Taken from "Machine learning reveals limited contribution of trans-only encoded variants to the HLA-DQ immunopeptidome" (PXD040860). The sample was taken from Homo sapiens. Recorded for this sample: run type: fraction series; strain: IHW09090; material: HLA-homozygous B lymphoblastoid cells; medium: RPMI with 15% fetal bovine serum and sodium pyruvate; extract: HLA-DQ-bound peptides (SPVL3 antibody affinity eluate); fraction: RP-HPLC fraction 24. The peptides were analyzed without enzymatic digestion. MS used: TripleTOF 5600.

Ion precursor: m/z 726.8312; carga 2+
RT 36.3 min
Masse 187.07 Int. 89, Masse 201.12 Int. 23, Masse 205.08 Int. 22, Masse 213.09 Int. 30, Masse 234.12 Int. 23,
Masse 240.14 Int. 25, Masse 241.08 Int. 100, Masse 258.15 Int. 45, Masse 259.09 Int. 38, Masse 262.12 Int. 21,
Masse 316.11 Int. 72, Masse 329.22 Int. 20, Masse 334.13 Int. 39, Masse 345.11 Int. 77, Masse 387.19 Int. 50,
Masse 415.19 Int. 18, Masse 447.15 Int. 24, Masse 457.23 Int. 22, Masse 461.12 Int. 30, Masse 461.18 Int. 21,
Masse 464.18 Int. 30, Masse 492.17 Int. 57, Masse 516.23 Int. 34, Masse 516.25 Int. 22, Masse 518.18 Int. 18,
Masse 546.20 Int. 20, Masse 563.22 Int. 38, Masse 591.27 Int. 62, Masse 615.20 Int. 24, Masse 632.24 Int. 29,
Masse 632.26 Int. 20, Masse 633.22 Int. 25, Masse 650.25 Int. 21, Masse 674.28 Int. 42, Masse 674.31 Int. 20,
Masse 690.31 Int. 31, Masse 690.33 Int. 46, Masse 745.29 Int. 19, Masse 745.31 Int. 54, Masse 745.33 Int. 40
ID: DDNFASIVTGVEEG
Match probability: 0.99
Alternatives: nothing close
Chemical formula: C61H93N15O26 | Mass error: +4.3 ppm | Share of listed intensity explained: 61% | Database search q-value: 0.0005 | Precursor neutral mass: 1451.648 Da
Peak annotations:
Masse 187.07 Int. 89 = y_2-H2O, Masse 201.12 Int. 23 = internal SI, Masse 205.08 Int. 22 = y_2, Masse 213.09 Int. 30 = unassigned, Masse 234.12 Int. 23 = internal NF-CO,
Masse 240.14 Int. 25 = internal VTG-H2O, Masse 241.08 Int. 100 = unassigned, Masse 258.15 Int. 45 = internal VTG, Masse 259.09 Int. 38 = unassigned, Masse 262.12 Int. 21 = internal NF,
Masse 316.11 Int. 72 = y_3-H2O, Masse 329.22 Int. 20 = unassigned, Masse 334.13 Int. 39 = y_3, Masse 345.11 Int. 77 = b_3, Masse 387.19 Int. 50 = internal TGVE,
Masse 415.19 Int. 18 = y_4-H2O, Masse 447.15 Int. 24 = unassigned, Masse 457.23 Int. 22 = unassigned, Masse 461.12 Int. 30 = unassigned, Masse 461.18 Int. 21 = unassigned,
Masse 464.18 Int. 30 = a_4, Masse 492.17 Int. 57 = b_4, Masse 516.23 Int. 34 = unassigned, Masse 516.25 Int. 22 = unassigned, Masse 518.18 Int. 18 = unassigned,
Masse 546.20 Int. 20 = b_5-NH3, Masse 563.22 Int. 38 = b_5, Masse 591.27 Int. 62 = y_6, Masse 615.20 Int. 24 = unassigned, Masse 632.24 Int. 29 = b_6-H2O,
Masse 632.26 Int. 20 = unassigned, Masse 633.22 Int. 25 = b_6-NH3, Masse 650.25 Int. 21 = b_6, Masse 674.28 Int. 42 = unassigned, Masse 674.31 Int. 20 = unassigned,
Masse 690.31 Int. 31 = unassigned, Masse 690.33 Int. 46 = y_7, Masse 745.29 Int. 19 = unassigned, Masse 745.31 Int. 54 = b_7-H2O, Masse 745.33 Int. 40 = unassigned